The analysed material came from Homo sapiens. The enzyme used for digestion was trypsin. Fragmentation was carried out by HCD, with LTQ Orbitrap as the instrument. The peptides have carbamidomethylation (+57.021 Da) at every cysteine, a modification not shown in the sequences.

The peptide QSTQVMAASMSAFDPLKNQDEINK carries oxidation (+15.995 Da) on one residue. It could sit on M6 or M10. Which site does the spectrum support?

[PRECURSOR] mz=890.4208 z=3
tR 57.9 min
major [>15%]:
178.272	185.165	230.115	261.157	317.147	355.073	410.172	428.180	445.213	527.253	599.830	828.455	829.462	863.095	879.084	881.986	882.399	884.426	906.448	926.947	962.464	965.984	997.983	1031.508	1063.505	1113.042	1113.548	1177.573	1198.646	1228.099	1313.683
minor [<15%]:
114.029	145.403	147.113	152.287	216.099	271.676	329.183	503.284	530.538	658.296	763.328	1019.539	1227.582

The modification is assigned to M10: QSTQVMAASM[Oxidation]SAFDPLKNQDEINK. y16 2+ at 926.947 and y18 2+ at 997.983 can be explained by M10 but not by M6.

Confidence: secure, 99%
What each peak is:
y1: 147.11
y2: 261.16
y4: 503.28
y10: 1198.65
y10 2+: 599.83
y11: 1313.68
y16 2+: 926.95
y18 2+: 997.98
y19 2+: 1063.51
y20 2+: 1113.04
y22 2+: 1227.58
b2: 216.10
b3: 317.15
b4: 445.21
b18 2+: 962.46
y18-CH4SO 2+: 965.98
y19-CH4SO 2+: 1031.51
b4-NH3: 428.18
b5-NH3: 527.25
b6-NH3: 658.30
p-H2O 3+: 884.43
int(TQ): 230.12
int(TQV): 329.18
y20 2+ isotope: 1113.55